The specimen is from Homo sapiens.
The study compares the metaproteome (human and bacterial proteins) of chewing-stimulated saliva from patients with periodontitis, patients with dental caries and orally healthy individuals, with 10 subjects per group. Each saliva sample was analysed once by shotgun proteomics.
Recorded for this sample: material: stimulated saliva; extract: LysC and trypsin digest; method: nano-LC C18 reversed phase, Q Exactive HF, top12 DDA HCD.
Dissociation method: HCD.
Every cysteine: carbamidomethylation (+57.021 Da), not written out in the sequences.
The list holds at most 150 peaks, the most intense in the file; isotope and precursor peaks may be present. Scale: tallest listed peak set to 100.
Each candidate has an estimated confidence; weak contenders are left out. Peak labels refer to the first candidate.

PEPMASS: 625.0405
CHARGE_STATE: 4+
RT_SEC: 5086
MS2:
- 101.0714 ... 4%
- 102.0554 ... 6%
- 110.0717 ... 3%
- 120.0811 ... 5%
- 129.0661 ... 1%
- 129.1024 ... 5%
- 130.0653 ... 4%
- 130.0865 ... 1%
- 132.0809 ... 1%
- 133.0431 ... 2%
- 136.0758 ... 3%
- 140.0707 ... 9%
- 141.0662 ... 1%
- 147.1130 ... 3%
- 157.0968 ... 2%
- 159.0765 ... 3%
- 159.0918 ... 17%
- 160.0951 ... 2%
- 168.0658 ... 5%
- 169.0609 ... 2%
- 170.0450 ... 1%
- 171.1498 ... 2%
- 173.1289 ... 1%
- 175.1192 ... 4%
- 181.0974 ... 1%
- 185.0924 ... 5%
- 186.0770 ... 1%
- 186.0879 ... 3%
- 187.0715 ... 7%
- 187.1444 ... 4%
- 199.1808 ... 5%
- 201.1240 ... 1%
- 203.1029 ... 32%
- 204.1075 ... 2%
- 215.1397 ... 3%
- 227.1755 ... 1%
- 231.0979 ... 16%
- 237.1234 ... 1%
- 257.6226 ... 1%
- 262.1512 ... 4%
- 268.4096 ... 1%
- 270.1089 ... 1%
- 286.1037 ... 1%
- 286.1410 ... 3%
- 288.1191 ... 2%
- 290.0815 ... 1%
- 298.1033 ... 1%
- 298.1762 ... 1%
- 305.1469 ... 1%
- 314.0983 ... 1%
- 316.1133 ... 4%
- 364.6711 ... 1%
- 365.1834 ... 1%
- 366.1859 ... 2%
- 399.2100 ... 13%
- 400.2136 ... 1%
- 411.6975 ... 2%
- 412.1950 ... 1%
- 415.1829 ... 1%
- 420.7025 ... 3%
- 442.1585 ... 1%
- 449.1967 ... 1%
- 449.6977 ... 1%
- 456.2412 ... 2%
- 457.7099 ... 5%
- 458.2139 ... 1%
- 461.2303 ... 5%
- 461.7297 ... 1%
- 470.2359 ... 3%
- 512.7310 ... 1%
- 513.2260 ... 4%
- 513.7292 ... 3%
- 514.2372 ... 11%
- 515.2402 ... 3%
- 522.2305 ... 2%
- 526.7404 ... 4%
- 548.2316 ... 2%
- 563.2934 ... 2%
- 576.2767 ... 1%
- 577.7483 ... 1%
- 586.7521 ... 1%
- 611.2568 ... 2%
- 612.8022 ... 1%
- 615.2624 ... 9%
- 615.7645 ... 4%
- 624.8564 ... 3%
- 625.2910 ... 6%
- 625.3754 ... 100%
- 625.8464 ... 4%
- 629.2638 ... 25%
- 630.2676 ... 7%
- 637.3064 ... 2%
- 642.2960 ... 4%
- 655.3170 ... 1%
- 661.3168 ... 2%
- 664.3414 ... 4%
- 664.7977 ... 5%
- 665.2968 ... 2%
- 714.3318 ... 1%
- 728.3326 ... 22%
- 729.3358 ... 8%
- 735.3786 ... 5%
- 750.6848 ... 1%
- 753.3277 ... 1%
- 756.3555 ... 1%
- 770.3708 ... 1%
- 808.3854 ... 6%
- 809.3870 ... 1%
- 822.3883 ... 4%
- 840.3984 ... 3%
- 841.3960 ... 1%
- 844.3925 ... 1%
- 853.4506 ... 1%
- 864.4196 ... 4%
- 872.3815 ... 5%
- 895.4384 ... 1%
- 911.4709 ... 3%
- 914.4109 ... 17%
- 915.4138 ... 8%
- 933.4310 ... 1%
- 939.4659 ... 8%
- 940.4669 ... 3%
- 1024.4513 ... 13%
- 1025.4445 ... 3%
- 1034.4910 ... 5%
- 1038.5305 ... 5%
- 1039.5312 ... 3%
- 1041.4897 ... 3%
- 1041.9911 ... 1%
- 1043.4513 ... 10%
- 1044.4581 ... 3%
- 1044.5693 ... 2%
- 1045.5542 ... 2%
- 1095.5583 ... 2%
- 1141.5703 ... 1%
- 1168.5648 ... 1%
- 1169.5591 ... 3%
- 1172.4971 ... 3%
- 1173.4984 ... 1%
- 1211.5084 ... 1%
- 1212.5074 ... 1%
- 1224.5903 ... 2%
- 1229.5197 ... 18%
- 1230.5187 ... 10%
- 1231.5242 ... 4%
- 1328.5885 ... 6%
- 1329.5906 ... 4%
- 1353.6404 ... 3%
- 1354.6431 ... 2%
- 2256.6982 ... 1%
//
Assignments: 175.1192 [y1 +R] | 262.1512 [y2 +S] | 399.2100 [y3 +H] | 514.2372 [y4 +D] | 257.6226 [y4 2+] | 629.2638 [y5 +D] | 728.3326 [y6 +V] | 364.6711 [y6 2+] | 914.4109 [y7 +W] | 457.7099 [y7 2+] | 1043.4513 [y8 +E] | 522.2305 [y8 2+] | 1172.4971 [y9 +E] | 586.7521 [y9 2+] | 1229.5197 [y10 +G] | 615.2624 [y10 2+] | 1328.5885 [y11 +V] | 664.7977 [y11 2+] | 714.3318 [y12 2+ +V] | 637.3064 [y16 3+] | 1041.4897 [y18 2+ +GD] | 756.3555 [y20 3+ +GQ] | 231.0979 [b2 +TE] | 288.1191 [b3 +G] | 872.3815 [b8] | 1169.5591 [b11 +PTV] | 611.2568 [y5-H2O] | 449.1967 [y7-NH3 2+] | 513.2260 [y8-H2O 2+] | 577.7483 [y9-H2O 2+] | 1211.5084 [y10-H2O] | 270.1089 [b3-H2O] | 526.7404 [b10-H2O 2+] | 576.2767 [b11-H2O 2+] | 203.1029 [a2] | 844.3925 [a8] | 129.1024 [int VG-CO] | 157.0968 [int VG] | 159.0765 [int EG-CO] | 169.0609 [int EG-H2O] | 173.1289 [int TV-CO] | 186.0879 [int GQ] | 187.0715 [int EG] | 201.1240 [int TV] | 286.1410 [int VGE] | 298.1033 [int GEE-H2O] | 298.1762 [int PTV] | 316.1133 [int GEE] | 415.1829 [int VGEE] | 101.0714 [immonium Q] | 102.0554 [immonium E] | 110.0717 [immonium H] | 159.0918 [immonium W] | 160.0951 [immonium W iso1] | 204.1075 [a2 iso1] | 400.2136 [y3 iso1] | 449.6977 [y7-NH3 2+ iso1] | 458.2139 [y7 2+ iso1] | 513.7292 [y8-H2O 2+ iso1] | 515.2402 [y4 iso1] | 615.7645 [y10 2+ iso1] | 630.2676 [y5 iso1] | 665.2968 [y11 2+ iso1] | 729.3358 [y6 iso1] | 915.4138 [y7 iso1] | 1041.9911 [y18 2+ iso1] | 1044.4581 [y8 iso1] | 1173.4984 [y9 iso1] | 1212.5074 [y10-H2O iso1] | 1230.5187 [y10 iso1] | 1231.5242 [y10 iso2] | 1329.5906 [y11 iso1]
Rank 1: TEGQGDRQPTVVGEEWVDDHSR
Match confidence: secure, 99%
Next best: none
Elemental formula: C103H157N33O40
Explained intensity: 54%
Protein: Cornulin (CRNN, Q9UBG3)
Protein positions: 427-448
Observed mass: 2496.133 Da
Residues whose order the peaks leave open: T1-E2, G5-D6, R7-Q8, P9-T10